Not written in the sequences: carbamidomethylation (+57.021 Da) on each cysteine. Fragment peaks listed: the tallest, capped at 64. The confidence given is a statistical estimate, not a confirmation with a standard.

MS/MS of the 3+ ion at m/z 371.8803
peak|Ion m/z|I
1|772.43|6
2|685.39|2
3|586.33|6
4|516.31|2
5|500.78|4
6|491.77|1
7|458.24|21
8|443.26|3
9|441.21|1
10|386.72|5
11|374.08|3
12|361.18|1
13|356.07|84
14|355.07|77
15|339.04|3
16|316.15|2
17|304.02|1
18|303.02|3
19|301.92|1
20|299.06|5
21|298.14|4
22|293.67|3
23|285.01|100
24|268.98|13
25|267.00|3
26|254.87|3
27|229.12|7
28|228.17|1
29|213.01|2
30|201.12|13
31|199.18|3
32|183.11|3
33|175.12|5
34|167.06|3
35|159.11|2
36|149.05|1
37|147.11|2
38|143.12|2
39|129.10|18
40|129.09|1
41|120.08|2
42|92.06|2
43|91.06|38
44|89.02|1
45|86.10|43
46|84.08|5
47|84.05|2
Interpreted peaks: {"immonium E-H2O": 84.05, "immonium K-NH3": 84.08, "immonium L/I": 86.10, "y1+": 175.12, "a2+": 201.12, "b2+": 229.12, "y5++": 293.67, "int. DLS-H2O": 298.14, "int. DLS": 316.15, "y3+": 361.18, "y7++": 386.72, "y4-NH3+": 441.21, "y8++": 443.26, "y4+": 458.24, "y9-H2O++": 491.77, "y9++": 500.78, "y5+": 586.33, "y6+": 685.39, "y7+": 772.43}
Top hit: IDLSVKPGER
Estimated confidence: very high
Mass error: +0.1 ppm
Matched intensity: 26%
Cleavages seen: 8 of 9
Source protein: WD repeat- and FYVE domain-containing protein 4 (WDFY4, Q6ZS81)
Position in protein: 2143-2152
Protein's organism: Homo sapiens
Stretches of unproven order: G8-E9

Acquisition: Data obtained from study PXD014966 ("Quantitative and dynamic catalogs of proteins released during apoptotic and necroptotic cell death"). Species: Homo sapiens. Experimental condition: time: 7 h; method: label-free. Enzymatic digestion was performed using trypsin. Fragmented using HCD.